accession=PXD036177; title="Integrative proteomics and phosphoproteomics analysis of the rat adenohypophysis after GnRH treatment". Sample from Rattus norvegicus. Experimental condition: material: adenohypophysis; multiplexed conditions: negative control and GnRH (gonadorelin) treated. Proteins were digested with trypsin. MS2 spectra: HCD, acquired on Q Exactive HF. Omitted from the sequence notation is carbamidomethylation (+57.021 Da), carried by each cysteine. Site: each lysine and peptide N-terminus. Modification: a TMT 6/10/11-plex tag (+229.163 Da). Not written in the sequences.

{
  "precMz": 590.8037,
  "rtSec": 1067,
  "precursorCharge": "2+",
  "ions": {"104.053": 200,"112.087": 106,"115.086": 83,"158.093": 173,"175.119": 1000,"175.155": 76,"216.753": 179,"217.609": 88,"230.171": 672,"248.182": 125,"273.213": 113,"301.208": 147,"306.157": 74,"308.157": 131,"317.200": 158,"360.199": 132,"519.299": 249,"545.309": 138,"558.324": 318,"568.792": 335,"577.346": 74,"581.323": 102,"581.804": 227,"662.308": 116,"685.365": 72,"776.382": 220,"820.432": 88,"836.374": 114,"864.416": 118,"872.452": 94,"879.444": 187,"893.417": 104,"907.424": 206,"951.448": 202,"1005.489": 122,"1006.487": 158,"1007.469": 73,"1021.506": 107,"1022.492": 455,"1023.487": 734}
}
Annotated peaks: 175.119 is y1 +R; 662.308 is y5; 864.416 is y7 +TT; 317.200 is b1 +S; 519.299 is b3 +TT; 776.382 is b5 +PC; 907.424 is b6 +M; 1006.487 is b7 +V; 158.093 is y1-NH3; 581.804 is precursor-H2O++; 104.053 is imm(M); 112.087 is imm(R-NH3); 230.171 is whole tag
Candidate peptides:
1. STTPCMVR (near certain, 98%)
PTMs: only the fixed ones; Molecular formula: C45[13C]4H86N13[15N]O15S2; Calculated mass: 1179.5943 Da; Mass error: -1.2 ppm; Intensity explained: 45%; Measured neutral mass: 1179.593 Da; Stretches of unproven order: P4-C5